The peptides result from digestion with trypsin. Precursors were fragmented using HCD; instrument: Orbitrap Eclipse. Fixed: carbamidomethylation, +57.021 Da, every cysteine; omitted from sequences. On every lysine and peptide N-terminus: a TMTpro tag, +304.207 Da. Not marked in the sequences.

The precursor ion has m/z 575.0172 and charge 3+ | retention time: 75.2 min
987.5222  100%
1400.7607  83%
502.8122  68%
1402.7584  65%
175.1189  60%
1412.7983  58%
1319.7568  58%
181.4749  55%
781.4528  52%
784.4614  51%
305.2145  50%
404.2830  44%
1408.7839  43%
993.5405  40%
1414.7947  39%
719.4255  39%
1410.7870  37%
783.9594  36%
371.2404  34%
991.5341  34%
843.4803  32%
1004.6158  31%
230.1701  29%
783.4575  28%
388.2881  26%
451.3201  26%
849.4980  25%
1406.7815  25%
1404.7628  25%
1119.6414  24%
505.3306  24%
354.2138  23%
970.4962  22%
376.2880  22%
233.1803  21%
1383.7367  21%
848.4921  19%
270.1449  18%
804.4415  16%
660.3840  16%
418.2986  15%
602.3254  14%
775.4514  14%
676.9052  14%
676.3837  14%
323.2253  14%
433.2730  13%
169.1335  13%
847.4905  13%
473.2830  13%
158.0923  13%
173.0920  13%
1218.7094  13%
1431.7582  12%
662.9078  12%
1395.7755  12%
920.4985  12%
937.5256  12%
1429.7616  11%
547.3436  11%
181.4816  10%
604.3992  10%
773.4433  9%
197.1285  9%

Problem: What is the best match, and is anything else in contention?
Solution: VTVDSNKPVR
Probability: 0.99

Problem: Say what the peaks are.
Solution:
  502.8122 y6++
  175.1189 y1+
  1319.7568 y9+
  305.2145 cleaved tag
  404.2830 b1+
  719.4255 b4+
  371.2404 y3+
  1004.6158 y6+
  1119.6414 y7+
  505.3306 b2+
  354.2138 y3-NH3+
  376.2880 a1+
  660.3840 y9++
  676.9052 b7++
  158.0923 y1-NH3+
  1218.7094 y8+
  920.4985 b6+
  604.3992 b3+

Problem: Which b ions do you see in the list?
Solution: b1, b2, b3, b4, b6 and b7.

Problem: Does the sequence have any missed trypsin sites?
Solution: None present.

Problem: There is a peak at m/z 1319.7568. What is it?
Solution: Peak m/z 1319.7568 -> y9+: the last 9 residues (TVDSNKPVR), charge 1+.

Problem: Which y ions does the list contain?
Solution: y1, y3, y6, y7, y8 and y9.